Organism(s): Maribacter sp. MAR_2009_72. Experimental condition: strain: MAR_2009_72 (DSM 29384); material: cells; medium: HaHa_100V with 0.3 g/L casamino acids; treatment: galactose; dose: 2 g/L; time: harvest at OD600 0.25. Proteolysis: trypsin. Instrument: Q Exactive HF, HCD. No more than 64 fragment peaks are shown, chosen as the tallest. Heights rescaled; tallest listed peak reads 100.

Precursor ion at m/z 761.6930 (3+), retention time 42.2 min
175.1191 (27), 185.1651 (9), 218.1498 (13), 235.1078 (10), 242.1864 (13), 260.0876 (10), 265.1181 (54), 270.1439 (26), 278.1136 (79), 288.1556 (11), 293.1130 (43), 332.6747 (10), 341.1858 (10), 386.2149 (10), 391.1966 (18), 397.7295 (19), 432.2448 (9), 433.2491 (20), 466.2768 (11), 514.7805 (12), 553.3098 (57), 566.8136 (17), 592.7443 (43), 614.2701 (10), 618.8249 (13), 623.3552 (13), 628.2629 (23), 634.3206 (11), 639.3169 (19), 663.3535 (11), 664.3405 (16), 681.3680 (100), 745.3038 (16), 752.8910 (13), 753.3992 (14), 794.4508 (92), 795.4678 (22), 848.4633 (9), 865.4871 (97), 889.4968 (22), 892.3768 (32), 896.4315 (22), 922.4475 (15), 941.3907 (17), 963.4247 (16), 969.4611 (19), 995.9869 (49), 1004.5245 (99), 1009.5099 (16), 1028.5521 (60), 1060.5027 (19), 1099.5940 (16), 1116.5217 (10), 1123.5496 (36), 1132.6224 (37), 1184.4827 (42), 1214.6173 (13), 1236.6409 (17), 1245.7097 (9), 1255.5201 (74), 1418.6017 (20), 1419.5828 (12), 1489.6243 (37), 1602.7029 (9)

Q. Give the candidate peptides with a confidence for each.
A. YEFSREEQDAYAIQSYKR [0.99]

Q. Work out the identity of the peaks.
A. y1 175.12; internal-FS 235.11; a2 265.12; b2 293.11; y5-NH3++ 332.67; y5++ 341.19; y6++ 397.73; y7++ 433.25; y3 466.28; y8++ 514.78; y4 553.31; b9++ 592.74; b10++ 628.26; y5-H2O 663.35; y5-NH3 664.34; y5 681.37; y6 794.45; y7-NH3 848.46; y7 865.49; y15++ 922.45; b7 941.39; y16++ 995.99; y8 1028.55; y17++ 1060.50; y9 1099.59; b9 1184.48; y10 1214.62; b10 1255.52; b11 1418.60; b12 1489.62; b13 1602.70

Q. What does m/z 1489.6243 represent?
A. You are looking at b12 at m/z 1489.6243, which corresponds to the first 12 residues (YEFSREEQDAYA), charge 1+.

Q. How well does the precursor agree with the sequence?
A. Using the theoretical m/z of 761.6941, one obtains an error of -1.4 ppm.